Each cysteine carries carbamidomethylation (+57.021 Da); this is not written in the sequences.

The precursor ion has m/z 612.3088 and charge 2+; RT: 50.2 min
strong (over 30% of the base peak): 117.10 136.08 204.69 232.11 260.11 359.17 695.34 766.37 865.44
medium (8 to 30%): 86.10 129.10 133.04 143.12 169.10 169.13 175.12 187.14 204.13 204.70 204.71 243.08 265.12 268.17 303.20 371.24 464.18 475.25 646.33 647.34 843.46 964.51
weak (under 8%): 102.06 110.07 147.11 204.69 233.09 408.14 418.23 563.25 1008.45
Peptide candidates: {"VCVVAGYGDVGK": "very high"}
Mods: only the fixed ones
Chemical formula: C53H86N14O17S
Precursor error: +1.2 ppm
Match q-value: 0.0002
Precursor neutral mass: 1222.603 Da
Order taken from the database: V1-C2, G6-Y7
Identified fragments:
129.10,y1-H2O
133.04,C(cam) immonium
136.08,Y immonium
147.11,y1
204.13,y2
232.11,a2
260.11,b2
303.20,y3
359.17,b3
418.23,y4
475.25,y5
695.34,y7
766.37,y8
865.44,y9
964.51,y10

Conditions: Digest: trypsin. Instrument of acquisition: Q Exactive.